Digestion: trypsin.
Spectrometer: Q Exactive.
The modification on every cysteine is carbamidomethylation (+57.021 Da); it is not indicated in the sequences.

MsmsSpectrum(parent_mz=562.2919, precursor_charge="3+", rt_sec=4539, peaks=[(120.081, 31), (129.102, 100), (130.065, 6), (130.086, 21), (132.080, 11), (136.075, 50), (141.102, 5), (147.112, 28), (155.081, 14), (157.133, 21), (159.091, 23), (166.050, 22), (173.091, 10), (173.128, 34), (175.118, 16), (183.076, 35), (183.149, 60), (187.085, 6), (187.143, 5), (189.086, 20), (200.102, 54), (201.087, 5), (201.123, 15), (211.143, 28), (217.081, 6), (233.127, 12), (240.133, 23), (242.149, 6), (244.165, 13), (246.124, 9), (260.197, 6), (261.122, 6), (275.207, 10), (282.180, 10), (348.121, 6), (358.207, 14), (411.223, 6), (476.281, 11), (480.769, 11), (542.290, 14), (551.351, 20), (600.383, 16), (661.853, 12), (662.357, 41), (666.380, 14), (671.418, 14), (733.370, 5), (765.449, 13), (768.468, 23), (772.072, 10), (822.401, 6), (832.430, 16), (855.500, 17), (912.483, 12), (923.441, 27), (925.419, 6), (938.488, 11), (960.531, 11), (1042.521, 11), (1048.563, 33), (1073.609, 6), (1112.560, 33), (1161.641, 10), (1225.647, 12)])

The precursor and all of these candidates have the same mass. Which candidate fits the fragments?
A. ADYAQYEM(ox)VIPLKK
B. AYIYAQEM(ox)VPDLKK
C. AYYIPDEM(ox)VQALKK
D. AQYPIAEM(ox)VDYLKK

Answer: D (AQYPIAEM(ox)VDYLKK). The b and y ion matches total 2 for A, 3 for B, 2 for C and 10 for D.

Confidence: almost certain
Labelled peaks: 129.102 [y1-H2O], 130.086 [y1-NH3], 136.075 [imm. Y], 147.112 [y1], 183.076 [b2-NH3], 200.102 [b2], 275.207 [y2], 282.180 [int(PIA)], 348.121 [int(AEM(ox))], 411.223 [int(PIAE)], 551.351 [y4], 661.853 [y11 2+], 666.380 [y5], 765.449 [y6], 912.483 [y7], 1048.563 [y9-CH4SO], 1112.560 [y9], 1161.641 [y10-CH4SO], 1225.647 [y10]